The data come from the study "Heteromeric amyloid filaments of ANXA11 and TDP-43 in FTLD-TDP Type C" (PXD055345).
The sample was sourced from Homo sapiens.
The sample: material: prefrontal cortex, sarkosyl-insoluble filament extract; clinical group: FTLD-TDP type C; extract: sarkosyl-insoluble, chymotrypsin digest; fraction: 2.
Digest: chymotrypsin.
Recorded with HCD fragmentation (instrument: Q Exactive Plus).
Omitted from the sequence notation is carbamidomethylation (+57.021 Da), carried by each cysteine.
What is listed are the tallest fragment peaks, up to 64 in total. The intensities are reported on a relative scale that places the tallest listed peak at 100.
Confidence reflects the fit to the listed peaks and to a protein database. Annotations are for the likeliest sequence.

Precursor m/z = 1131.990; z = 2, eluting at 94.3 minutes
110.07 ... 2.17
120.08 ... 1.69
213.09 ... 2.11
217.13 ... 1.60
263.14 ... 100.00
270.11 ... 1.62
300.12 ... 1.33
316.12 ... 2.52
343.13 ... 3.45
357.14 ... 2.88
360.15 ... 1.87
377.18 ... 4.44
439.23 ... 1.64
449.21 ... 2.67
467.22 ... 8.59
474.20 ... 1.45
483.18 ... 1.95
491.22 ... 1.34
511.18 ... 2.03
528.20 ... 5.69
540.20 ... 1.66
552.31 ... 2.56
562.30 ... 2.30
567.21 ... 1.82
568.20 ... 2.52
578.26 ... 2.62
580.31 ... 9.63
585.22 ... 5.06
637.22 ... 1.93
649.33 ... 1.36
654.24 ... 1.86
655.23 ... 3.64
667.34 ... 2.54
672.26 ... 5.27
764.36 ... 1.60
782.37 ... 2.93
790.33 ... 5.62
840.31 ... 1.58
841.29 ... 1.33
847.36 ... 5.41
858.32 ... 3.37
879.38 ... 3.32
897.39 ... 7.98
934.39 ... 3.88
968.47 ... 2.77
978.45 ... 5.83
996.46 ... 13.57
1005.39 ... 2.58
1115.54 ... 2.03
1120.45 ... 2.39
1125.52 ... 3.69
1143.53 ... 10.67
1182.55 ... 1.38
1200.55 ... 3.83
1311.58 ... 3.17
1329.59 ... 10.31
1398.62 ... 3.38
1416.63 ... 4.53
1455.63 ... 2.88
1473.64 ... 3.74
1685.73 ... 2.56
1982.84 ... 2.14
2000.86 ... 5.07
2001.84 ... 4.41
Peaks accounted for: {"110.07": "imm(H)", "120.08": "imm(F)", "213.09": "int PD", "263.14": "y2", "270.11": "int GPD", "300.12": "int PDS", "316.12": "int SGGN", "357.14": "int SGPD", "360.15": "y3-NH3", "377.18": "y3", "439.23": "a4", "449.21": "b4-H2O", "467.22": "b4", "474.20": "y5-NH3", "491.22": "y5", "528.20": "int PDSGGN", "552.31": "a5", "562.30": "b5-H2O", "578.26": "y6", "580.31": "b5", "649.33": "b6-H2O", "667.34": "b6", "764.36": "b7-H2O", "782.37": "b7", "790.33": "y8", "847.36": "y9", "879.38": "b8-H2O", "897.39": "b8", "934.39": "y10", "968.47": "a9", "978.45": "b9-H2O", "996.46": "b9", "1115.54": "a10", "1120.45": "y12", "1125.52": "b10-H2O", "1143.53": "b10", "1182.55": "b11-H2O", "1200.55": "b11", "1311.58": "b12-H2O", "1329.59": "b12", "1398.62": "b13-H2O", "1416.63": "b13", "1455.63": "b14-H2O", "1473.64": "b14", "1685.73": "b16", "1982.84": "b20-H2O"}
Possible peptides: {"ESLHISDDVFGESGPDSGGNPF": "99%"}
Modified residues: none
Calculated mass: 2261.9713 Da
Intensity explained: 84%
Bonds covered: 15 of 21
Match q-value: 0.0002
Protein: PiggyBac transposable element-derived protein 5 (PGBD5, Q8N414)